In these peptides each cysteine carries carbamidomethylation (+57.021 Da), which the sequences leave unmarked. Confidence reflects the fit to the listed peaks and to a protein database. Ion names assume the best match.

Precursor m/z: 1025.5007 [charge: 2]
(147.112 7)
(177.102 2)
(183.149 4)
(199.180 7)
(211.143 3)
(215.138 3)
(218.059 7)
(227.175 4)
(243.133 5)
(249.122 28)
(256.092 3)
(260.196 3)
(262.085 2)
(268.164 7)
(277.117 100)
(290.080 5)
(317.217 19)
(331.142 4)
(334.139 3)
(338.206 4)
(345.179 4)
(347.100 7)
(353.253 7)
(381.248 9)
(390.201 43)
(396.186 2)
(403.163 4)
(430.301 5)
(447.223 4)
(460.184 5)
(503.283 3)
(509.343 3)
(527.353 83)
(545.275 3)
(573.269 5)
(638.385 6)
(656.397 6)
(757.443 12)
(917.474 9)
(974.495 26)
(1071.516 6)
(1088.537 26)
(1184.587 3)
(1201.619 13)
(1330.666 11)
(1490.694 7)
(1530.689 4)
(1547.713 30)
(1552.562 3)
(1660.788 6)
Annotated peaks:
ion	m/z
y1 +K	147.112
y2 +L	260.196
y3 +G	317.217
y4 +L	430.301
y5 +P	527.353
y6 +E	656.397
y7 +T	757.443
y8 +C	917.474
y9 +G	974.495
y10 +N	1088.537
y11 +L	1201.619
y12 +E	1330.666
y13 +C	1490.694
y14 +G	1547.713
y15 +L	1660.788
b2 +FE	277.117
b3 +L	390.201
b4 +L	503.283
y6-H2O	638.385
y10-NH3	1071.516
y11-NH3	1184.587
y14-NH3	1530.689
a2	249.122
internal PL-CO	183.149
internal LL-CO	199.180
internal PL	211.143
internal EL-CO	215.138
internal GC	218.059
internal LL	227.175
internal EL	243.133
internal CT	262.085
internal PLG	268.164
internal CE	290.080
internal LGC	331.142
internal GCE	347.100
internal PLGL	381.248
internal CEL	403.163
internal LGCE	460.184
Best candidate: FELLGCELNGCTEPLGLK 99%
PTMs: only the fixed ones | Molecular formula: C89H144N22O29S2 | Monoisotopic mass: 2048.9911 Da | Error: -2.1 ppm | Explained intensity: 93% | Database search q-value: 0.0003 | Source protein: Lactadherin (MFGE8, Q95114) | Taxon: Bos taurus | Precursor neutral mass: 2048.987 Da

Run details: Species of origin: Bos taurus. Recorded for this sample: strain: TBL20 (BL20 infected with Theileria annulata Hissar); material: extracellular vesicles from culture supernatant; treatment: Theileria annulata infection; time: 12 hours conditioning; medium: RPMI with 20% EV-depleted fetal calf serum; extract: ultracentrifugation EV pellet, tryptic digest. Protease used: trypsin. The experiment used Q Exactive as its mass spectrometer.